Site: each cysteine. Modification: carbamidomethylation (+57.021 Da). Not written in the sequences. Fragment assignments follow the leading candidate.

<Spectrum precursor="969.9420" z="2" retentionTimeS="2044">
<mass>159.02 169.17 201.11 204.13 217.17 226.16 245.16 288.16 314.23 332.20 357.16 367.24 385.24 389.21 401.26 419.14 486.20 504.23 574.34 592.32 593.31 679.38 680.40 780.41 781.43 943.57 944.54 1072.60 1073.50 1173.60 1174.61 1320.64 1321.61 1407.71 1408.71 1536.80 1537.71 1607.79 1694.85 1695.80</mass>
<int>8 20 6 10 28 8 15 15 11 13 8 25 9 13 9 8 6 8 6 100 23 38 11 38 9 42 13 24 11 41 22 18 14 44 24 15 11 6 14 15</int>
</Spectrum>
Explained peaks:
204.13 → y2
367.24 → y3
592.32 → y5
679.38 → y6
780.41 → y7
943.57 → y8
1072.60 → y9
1173.60 → y10
1320.64 → y11
1407.71 → y12
1536.80 → y13
1607.79 → y14
1694.85 → y15
245.16 → b2
332.20 → b3
574.34 → y5-H2O
314.23 → b3-H2O
385.24 → b4-H2O
217.17 → a2
504.23 → a5
593.31 → y5 13C
680.40 → y6 13C
781.43 → y7 13C
944.54 → y8 13C
1073.50 → y9 13C
1174.61 → y10 13C
1321.61 → y11 13C
1408.71 → y12 13C
1537.71 → y13 13C
1695.80 → y15 13C
Top hit: LMSAESFTEYTSPQYGK
Confidence: confident, 99%
Alternative assignments: none
Modified residues: none
Measured neutral mass: 1937.869 Da
Order not shown by the fragments: L1-M2, P13-Q14, G16-K17

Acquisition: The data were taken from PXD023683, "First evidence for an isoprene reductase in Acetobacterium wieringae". The sample: organism: enrichment culture (Acetobacterium wieringae and Comamonas sp.); material: cells; medium: H2/bicarbonate minimal medium; treatment: isoprene; time: 10 days. Enzyme used for proteolysis: trypsin. Run on Orbitrap Fusion Lumos, fragmented with HCD. Fragment m/z values are accurate only to about 0.5.